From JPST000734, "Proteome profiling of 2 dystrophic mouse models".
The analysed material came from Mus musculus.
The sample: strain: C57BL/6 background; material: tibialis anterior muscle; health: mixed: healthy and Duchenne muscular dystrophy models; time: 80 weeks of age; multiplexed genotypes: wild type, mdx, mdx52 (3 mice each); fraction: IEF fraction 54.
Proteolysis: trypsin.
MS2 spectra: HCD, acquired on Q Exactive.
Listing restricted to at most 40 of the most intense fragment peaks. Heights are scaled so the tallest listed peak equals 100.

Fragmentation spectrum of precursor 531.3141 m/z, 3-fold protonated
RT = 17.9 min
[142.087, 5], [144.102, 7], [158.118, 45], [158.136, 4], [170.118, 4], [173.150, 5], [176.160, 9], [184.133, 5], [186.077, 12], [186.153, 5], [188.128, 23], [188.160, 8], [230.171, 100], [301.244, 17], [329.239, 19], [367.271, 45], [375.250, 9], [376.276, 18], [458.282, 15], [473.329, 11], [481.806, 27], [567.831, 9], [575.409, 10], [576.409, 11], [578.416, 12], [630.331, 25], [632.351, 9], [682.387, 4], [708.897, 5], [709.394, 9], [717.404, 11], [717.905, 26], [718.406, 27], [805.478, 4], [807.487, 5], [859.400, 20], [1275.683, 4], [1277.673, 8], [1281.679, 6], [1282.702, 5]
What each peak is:
230.171  intact tag
367.271  y2²⁺
481.806  y4²⁺
630.331  b4
859.400  b6
329.239  b1
376.276  y1
301.244  a1
458.282  b2
567.831  y6²⁺
632.351  y7²⁺
Candidate sequences:
  [TMT6plex]-VEGDNDK[TMT6plex]K[TMT6plex]	firm
Modified residues: a TMT 6/10/11-plex tag on the N-terminus, a TMT 6/10/11-plex tag on K7 and a TMT 6/10/11-plex tag on K8; Theoretical neutral mass: 1590.9186 Da; Precursor mass error: +1.2 ppm; Share of listed intensity explained: 50%; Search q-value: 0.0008; Protein: RNA-binding protein FXR2 (Fxr2, Q9WVR4); Order taken from the database: G3-D4, N5-D6